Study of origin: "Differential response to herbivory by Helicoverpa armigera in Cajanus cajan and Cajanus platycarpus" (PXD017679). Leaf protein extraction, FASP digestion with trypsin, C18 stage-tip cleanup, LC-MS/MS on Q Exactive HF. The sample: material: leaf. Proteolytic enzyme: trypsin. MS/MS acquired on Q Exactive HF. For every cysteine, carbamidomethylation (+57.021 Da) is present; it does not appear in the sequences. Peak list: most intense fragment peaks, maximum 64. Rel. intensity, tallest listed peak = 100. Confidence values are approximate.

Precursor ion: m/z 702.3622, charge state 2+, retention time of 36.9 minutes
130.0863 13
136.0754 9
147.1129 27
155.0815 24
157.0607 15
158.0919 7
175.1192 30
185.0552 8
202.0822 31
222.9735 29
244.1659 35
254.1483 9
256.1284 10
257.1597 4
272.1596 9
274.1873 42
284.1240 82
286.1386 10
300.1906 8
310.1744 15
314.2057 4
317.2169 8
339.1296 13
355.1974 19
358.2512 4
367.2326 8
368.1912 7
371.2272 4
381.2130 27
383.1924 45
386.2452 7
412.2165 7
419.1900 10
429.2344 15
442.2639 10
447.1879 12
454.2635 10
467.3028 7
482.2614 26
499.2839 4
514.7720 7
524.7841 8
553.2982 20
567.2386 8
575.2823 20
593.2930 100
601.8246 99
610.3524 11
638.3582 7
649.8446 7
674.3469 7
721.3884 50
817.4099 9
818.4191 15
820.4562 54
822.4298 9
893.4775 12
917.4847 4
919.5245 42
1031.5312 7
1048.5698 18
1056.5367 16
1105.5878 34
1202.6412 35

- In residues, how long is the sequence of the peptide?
  A total of 13 residues.

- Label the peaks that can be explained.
  y(5)	593.2930
y(11) 2+	601.8246
int PGE	284.1240
y(7)	820.4562
y(6)	721.3884
int PGEV	383.1924
y(8)	919.5245
y(11)	1202.6412
y(10)	1105.5878
b(2)	202.0822
y(1)	147.1129
y(3)	381.2130
int PGEVV	482.2614
int PG	155.0815
y(5)-H2O	575.2823
y(10) 2+	553.2982
y(9)	1048.5698
y(2)	310.1744
y(1)-NH3	130.0863
b(4)-NH3	339.1296
int PDAY	447.1879
int PGEVVK	610.3524
int GEV	286.1386
imm Y	136.0754
y(9) 2+	524.7841
b(2)-NH3	185.0552
b(6)-NH3	567.2386
y(12)-H2O 2+	649.8446
int KPDA	412.2165
y(9)-NH3	1031.5312

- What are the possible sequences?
  1) SNPGEVVKPDAYK, secure, 99%

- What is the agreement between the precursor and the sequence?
  The computed m/z is 702.3619; the error is therefore +0.4 ppm.

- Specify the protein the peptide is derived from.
  DnaJ protein isogeny ANJ1 (KK1_038968, A0A151RB53), residues 337 to 349; the same sequence is also encoded elsewhere (other genes: 1).

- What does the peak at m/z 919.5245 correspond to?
  m/z 919.5245 represents y(8), namely the last 8 residues (VVKPDAYK), charge 1+.

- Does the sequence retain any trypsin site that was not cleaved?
  There are none.